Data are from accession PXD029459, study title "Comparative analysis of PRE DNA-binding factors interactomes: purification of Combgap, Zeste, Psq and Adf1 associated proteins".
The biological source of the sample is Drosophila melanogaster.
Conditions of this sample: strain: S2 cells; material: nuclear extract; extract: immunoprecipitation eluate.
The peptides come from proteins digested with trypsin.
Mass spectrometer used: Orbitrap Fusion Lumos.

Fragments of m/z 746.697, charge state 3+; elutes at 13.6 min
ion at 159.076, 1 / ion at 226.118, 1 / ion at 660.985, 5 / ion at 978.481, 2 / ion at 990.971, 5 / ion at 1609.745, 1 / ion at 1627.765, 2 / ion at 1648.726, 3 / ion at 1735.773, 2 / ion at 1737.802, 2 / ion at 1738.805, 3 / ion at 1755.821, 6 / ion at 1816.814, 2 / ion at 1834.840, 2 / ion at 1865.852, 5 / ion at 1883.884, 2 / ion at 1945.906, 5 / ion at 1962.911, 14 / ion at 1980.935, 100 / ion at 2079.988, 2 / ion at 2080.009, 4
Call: SAVPQQQQQQHHQQHDSVK
Certainty: very likely
Modifications: none
Chemical formula: C92H144N34O32
Theoretical neutral mass: 2237.0686 Da
Backbone bonds with an ion: 6 of 18
Observed mass: 2237.069 Da
Fragment matches: 159.076 b(2), 226.118 internal-PQ, 660.985 y(16)^3, 978.481 y(8), 990.971 y(16)^2, 1609.745 y(13)-18, 1627.765 y(13), 1737.802 y(14)-18, 1738.805 y(14)-17, 1755.821 y(14), 1883.884 y(15), 1962.911 y(16)-18, 1980.935 y(16), 2080.009 y(17)